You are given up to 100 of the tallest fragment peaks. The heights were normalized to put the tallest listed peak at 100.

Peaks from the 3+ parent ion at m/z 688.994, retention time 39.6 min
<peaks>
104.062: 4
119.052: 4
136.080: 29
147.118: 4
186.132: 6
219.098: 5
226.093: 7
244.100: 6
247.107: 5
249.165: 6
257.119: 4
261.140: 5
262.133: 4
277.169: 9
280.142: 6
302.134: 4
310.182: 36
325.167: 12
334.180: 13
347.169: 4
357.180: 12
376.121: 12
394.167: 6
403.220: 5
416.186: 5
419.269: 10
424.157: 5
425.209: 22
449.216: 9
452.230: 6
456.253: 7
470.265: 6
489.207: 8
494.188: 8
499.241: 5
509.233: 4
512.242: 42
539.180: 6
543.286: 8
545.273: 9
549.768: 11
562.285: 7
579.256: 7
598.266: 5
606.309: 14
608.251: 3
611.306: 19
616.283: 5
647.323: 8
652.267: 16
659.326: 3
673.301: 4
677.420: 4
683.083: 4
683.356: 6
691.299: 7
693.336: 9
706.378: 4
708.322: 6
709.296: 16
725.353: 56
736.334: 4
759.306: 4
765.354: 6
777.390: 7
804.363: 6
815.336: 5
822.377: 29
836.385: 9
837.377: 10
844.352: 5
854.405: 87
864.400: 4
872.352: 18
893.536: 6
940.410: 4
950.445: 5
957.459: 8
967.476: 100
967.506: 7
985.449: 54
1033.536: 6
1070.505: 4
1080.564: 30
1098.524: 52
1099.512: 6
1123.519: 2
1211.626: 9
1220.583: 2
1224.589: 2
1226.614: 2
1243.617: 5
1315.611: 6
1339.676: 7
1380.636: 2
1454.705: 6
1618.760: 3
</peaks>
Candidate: IGYIDMEYILENVSDYK
Match confidence: 99%
Chemical formula: C94H141N19O31S; Explained intensity: 64%; Cleavages seen: 14 of 16; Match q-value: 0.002; Organism: Flavobacterium johnsoniae; Order not shown by the fragments: I1-Y3
Peak assignments:
  147.118 y1
  244.100 int EN
  302.134 int VSD
  310.182 y2
  334.180 b3
  357.180 int LEN
  376.121 int DME
  416.186 int NVSD
  424.157 int MEY
  425.209 y3
  456.253 int LENV
  470.265 int ILEN
  489.207 int IDME
  512.242 y4
  539.180 int DMEY
  562.285 b5
  611.306 y5
  683.356 prec-NH3 3+
  693.336 b6
  708.322 y6-NH3
  725.353 y6
  804.363 b7-H2O
  822.377 b7
  836.385 y7-H2O
  837.377 y7-NH3
  854.405 y7
  950.445 y8-NH3
  957.459 a8
  967.476 y8
  985.449 b8
  1080.564 y9
  1098.524 b9
  1099.512 b9 13C
  1211.626 b10
  1226.614 y10-NH3
  1243.617 y10
  1454.705 b12
  1618.760 y13

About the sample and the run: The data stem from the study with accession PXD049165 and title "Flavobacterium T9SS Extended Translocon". Sampled organism(s): Flavobacterium johnsoniae UW101. Experimental condition: strain: UW101. Digested with trypsin. Instrument used: TripleTOF 5600.